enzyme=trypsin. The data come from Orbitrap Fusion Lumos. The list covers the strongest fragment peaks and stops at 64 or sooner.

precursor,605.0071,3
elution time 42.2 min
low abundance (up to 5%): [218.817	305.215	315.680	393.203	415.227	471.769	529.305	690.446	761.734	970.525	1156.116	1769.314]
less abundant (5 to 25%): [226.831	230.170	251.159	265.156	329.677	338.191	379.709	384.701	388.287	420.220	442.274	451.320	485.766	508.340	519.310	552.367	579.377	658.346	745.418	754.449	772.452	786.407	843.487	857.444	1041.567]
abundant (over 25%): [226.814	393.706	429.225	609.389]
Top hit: [TMTpro]-HSEQAIAYGTK[TMTpro] [0.90]; else [TMTpro]-HSEQALAYGTK[TMTpro] [0.05]
I/L variants: identical fragment masses.
PTMs: a TMTpro tag on the N-terminus and a TMTpro tag on K11
Molecular formula: C68[13C]14H131N17[15N]4O24
Calculated mass: 1812.0027 Da
Error: -1.8 ppm
Intensity explained: 71%
Cleavages seen: 10 of 10
Measured neutral mass: 1811.999 Da
Order not fixed by the main ion series: none
Fragment matches (best match): 265.156 = b2++, 305.215 = whole tag, 329.677 = b3++, 384.701 = b4-H2O++, 393.706 = b4++, 420.220 = b5-H2O++, 429.225 = b5++, 442.274 = b1, 451.320 = y1, 485.766 = b6++, 529.305 = b2, 552.367 = y2, 609.389 = y3, 658.346 = b3, 772.452 = y4, 786.407 = b4, 843.487 = y5, 857.444 = b5, 970.525 = b6, 1041.567 = b7